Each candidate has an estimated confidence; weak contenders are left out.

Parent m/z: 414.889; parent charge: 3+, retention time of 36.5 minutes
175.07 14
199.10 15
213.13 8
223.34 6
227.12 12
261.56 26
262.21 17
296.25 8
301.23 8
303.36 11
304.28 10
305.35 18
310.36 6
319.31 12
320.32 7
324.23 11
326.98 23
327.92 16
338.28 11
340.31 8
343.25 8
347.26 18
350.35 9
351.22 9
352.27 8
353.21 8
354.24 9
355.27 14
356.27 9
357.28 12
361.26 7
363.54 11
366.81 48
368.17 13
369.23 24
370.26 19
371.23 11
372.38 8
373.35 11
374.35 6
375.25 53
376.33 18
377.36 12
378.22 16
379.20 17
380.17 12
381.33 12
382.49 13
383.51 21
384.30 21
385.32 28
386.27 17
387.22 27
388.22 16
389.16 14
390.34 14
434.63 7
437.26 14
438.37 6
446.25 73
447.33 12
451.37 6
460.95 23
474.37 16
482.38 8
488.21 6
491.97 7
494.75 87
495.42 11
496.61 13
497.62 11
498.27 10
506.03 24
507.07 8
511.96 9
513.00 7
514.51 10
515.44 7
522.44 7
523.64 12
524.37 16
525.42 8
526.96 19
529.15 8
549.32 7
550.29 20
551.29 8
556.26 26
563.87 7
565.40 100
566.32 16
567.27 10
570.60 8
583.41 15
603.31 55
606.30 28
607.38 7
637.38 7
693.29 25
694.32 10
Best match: ISHVLSC(cam)ALDK [0.99]
Modified residues: carbamidomethylation on C7 | Elemental formula: C53H91N15O17S | Matched intensity: 27% | Cleavages seen: 7 of 10 | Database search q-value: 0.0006 | From protein: Putative dynein heavy chain (TCDM_03950, V5BRY4) | Neutral mass: 1241.645 Da
Fragment ions:
262.21	y2
375.25	y3
446.25	y4
606.30	y5
693.29	y6
347.26	y6++
565.40	y10++
437.26	b4
550.29	b5
637.38	b6
319.31	b6++
434.63	b8++
376.33	y3 isotope
447.33	y4 isotope
551.29	b5 isotope
607.38	y5 isotope
694.32	y6 isotope

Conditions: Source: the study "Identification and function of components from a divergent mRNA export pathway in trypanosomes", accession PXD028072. Taxon: Trypanosoma cruzi Dm28c. Protease: trypsin. Instrument of acquisition: LTQ Orbitrap XL ETD. Fragments were measured at unit resolution, so match them within 0.5 m/z.